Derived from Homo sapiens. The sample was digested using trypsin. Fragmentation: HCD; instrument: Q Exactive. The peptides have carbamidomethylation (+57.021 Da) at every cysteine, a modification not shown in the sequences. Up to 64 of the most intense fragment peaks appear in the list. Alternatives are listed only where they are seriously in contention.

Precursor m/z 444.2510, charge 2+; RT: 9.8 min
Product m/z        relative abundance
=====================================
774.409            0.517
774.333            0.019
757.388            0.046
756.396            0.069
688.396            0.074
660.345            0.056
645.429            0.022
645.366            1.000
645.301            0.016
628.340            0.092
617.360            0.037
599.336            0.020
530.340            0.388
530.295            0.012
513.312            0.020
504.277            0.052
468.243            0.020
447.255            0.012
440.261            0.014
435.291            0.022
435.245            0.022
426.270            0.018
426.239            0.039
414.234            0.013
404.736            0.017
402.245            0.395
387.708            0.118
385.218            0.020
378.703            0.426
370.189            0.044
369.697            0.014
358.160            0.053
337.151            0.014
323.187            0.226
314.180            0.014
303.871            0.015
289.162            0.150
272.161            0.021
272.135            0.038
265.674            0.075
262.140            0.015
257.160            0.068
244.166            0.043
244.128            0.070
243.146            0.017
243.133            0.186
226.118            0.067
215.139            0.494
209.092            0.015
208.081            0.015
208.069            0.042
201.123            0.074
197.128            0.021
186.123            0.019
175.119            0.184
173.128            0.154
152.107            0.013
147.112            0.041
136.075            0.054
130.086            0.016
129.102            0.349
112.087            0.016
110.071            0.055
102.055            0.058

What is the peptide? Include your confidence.
#1 LEDKLNR, high, 99%

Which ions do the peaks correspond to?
[(102.055, "imm. E"), (112.087, "imm. R-NH3"), (175.119, "y1"), (215.139, "a2"), (243.133, "b2"), (244.128, "internal DK"), (257.160, "y4-NH3++"), (265.674, "y4++"), (272.135, "y2-NH3"), (289.162, "y2"), (314.180, "y5-H2O++"), (323.187, "y5++"), (358.160, "b3"), (378.703, "y6-H2O++"), (385.218, "y3-NH3"), (387.708, "y6++"), (402.245, "y3"), (435.245, "precursor-H2O++"), (468.243, "b4-H2O"), (513.312, "y4-NH3"), (530.340, "y4"), (599.336, "b5"), (628.340, "y5-NH3"), (645.366, "y5"), (756.396, "y6-H2O"), (757.388, "y6-NH3"), (774.409, "y6")]

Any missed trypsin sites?
Uncut after K4; total 1.